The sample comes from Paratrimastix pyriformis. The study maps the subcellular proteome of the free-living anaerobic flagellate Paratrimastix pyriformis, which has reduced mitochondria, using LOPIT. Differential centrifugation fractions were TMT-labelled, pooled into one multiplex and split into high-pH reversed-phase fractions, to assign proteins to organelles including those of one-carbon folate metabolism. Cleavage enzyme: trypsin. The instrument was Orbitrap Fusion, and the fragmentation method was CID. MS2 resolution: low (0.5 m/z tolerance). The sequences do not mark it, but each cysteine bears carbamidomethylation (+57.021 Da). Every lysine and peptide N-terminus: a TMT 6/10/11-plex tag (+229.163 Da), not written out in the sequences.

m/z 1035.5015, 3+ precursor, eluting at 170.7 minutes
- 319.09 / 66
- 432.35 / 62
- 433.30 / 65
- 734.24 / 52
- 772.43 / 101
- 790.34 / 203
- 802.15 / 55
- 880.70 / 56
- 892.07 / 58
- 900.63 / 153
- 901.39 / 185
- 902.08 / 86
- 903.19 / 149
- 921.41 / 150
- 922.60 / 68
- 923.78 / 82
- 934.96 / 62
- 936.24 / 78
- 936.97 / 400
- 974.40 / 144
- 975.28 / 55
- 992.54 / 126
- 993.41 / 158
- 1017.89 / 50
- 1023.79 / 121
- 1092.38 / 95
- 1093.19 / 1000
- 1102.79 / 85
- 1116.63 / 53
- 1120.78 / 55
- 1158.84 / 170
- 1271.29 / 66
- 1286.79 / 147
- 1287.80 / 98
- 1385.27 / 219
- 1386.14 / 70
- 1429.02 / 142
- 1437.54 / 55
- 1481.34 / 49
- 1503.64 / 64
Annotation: 319.09 = y3 +SGR; 432.35 = y4 +I; 790.34 = y8; 921.41 = y9 +M; 992.54 = y10 +A; 1503.64 = y15; 1286.79 = b10; 993.41 = b17++; 1092.38 = b19++ +QA; 1437.54 = b26++; 772.43 = y8-H2O; 974.40 = y10-H2O; 892.07 = b15-H2O++; 922.60 = y9 isotope; 975.28 = y10-H2O isotope; 1287.80 = b10 isotope
Putative peptide: GFAYAEFATVEDAQAALQAMN[Deamidated]GADISGR (75%)
Neutral mass: 3103.483 Da